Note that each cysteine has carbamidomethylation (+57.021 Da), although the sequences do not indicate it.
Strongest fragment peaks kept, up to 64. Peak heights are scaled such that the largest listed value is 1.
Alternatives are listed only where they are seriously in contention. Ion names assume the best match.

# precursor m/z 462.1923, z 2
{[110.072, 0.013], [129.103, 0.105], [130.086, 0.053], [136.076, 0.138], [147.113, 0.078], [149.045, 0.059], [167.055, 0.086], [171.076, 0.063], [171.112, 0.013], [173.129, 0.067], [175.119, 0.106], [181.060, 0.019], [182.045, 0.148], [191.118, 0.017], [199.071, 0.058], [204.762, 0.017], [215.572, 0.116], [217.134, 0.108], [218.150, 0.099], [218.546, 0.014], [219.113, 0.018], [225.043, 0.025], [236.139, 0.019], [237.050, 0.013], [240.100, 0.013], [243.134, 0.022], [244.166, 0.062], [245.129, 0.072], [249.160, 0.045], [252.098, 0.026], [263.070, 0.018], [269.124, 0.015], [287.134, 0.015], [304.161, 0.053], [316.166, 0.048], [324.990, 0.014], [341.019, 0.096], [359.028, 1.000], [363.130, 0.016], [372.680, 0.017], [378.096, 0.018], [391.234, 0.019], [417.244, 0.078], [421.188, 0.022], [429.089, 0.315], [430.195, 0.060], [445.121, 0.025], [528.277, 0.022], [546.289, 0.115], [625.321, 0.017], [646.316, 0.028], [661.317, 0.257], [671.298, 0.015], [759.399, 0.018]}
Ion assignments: 175.12 y1 +R, 304.16 y2 +E, 417.24 y3 +L, 546.29 y4 +E, 661.32 y5 +D, 263.07 b2 +DM[+15.9949], 378.10 b3 +D, 287.13 y2-NH3, 528.28 y4-H2O, 199.07 b2-CH4SO, 430.20 precursor-CH4SO++
Best candidate: DM[+15.9949]DELER (secure)
PTMs: oxidation on M2 | Calculated monoisotopic mass: 922.3702 Da | Precursor error: -0.2 ppm | Explained intensity: 20%

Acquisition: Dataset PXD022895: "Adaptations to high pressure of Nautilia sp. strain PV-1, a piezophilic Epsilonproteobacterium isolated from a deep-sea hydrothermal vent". The material is from Nautilia sp. PV-1. The study examines how hydrostatic pressure affects protein expression in a piezophilic, thermophilic, chemolithoautotrophic deep-sea vent bacterium. Cells were grown in a high-pressure continuous culture at high pressure (20 MPa) and low pressure, and in low-pressure batch culture, and compared by label-free spectral-counting proteomics with two biological and two technical replicates. Sample details: strain: PV-1; material: cells; genome: NZ_CP026530. Digested with trypsin. Measured on Q Exactive HF.